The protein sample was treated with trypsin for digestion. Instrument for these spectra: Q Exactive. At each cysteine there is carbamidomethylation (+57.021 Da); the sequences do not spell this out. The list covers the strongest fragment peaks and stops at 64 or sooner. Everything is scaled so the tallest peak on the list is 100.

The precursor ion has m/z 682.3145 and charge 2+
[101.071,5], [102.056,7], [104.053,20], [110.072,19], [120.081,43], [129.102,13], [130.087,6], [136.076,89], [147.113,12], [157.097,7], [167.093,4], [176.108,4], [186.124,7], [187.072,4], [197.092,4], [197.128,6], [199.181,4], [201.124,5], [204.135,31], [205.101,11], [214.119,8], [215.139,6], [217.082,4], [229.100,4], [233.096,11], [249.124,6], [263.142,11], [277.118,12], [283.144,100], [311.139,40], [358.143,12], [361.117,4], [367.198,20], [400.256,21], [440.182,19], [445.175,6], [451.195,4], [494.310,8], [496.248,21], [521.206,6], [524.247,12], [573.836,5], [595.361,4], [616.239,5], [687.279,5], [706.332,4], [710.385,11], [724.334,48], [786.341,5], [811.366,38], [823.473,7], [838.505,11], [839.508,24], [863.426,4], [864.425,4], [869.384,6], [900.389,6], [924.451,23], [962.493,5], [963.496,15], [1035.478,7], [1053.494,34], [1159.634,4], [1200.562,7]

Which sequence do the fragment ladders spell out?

With m/z 682.3145 and charge 2+, the precursor has a neutral mass of 1362.614 Da.

Starting from water plus a proton (19.018), the y series reads from the C-terminus:
y1 147.113: +128.095 = K
y2 204.135: +57.022 = G
y3 367.198: +163.063 = Y
y? 724.334: +357.136 = an open gap
y? 811.366: +87.032 = S
y? 924.451: +113.085 = L/I
y? 1053.494: +129.043 = E
y? 1200.562: +147.068 = F
From the last y ion up to MH+: 163.06 = Y

With a proton (1.007) as the starting point, the b ladder from the N-terminus reads:
b2 311.139: +310.132 = possibly F + Y (order not shown)
b3 440.182: +129.043 = E

Partial sequence: YFELS[gap 357.136]YGK. Leu and Ile weigh the same, so both are written L.

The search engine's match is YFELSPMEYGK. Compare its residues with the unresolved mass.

PME accounts for the 357.136 gap (calc. 357.136).
The whole peptide comes to 1362.617 Da, against 1362.614 measured.

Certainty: 0.99
Annotated peaks: 102.06 [imm E] | 104.05 [imm M] | 120.08 [imm F] | 129.10 [y1-H2O+] | 130.09 [y1-NH3+] | 136.08 [imm Y] | 147.11 [y1+] | 186.12 [y2-H2O+] | 201.12 [LS internal] | 204.14 [y2+] | 229.10 [PM internal] | 249.12 [FE-CO internal] | 277.12 [FE internal] | 283.14 [a2+] | 311.14 [b2+] | 358.14 [PME internal] | 367.20 [y3+] | 440.18 [b3+] | 445.18 [SPME internal] | 521.21 [PMEY internal] | 724.33 [y6+] | 811.37 [y7+] | 924.45 [y8+] | 1035.48 [y9-H2O+] | 1053.49 [y9+] | 1200.56 [y10+]